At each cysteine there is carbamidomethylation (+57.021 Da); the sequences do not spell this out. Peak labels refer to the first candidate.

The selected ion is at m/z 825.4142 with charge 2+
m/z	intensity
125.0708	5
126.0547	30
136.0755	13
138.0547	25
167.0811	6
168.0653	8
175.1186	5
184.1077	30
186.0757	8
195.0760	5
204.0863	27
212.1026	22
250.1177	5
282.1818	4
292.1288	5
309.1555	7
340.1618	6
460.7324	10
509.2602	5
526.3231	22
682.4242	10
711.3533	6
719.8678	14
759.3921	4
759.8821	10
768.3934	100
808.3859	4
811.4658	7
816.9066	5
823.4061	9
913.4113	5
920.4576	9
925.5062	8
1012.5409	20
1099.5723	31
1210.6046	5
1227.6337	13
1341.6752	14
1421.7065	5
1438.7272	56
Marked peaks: y5+ 526.3231, y6+ +R 682.4242, y7+ +E 811.4658, y8+ +N 925.5062, y9+ +S 1012.5409, y10+ +S 1099.5723, y11+ +Q 1227.6337, y12+ +N 1341.6752, y13+ +P 1438.7272, y13++ 719.8678, y14++ +P 768.3934, b2+ +NP 212.1026, b3+ +P 309.1555, y11-NH3+ 1210.6046, y13-NH3+ 1421.7065, y13-NH3++ 711.3533, y14-H2O++ 759.3921, b2-NH3+ 195.0760, b3-NH3+ 292.1288, a2+ 184.1077, p-NH3++ 816.9066, int(PNQ) 340.1618
Candidates, best first:
#1 NPPNQSSNERPPSLL | 99%
Mods: none
Theoretical neutral mass: 1648.8169 Da
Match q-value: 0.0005
Precursor neutral mass: 1648.814 Da
Peptide ends: one end was not made by the enzyme
Order not shown by the fragments: P11-L15

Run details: Organisms in this study: Homo sapiens and Mus musculus. The digestion used trypsin. Mass spectrometer used: Orbitrap Exploris 480.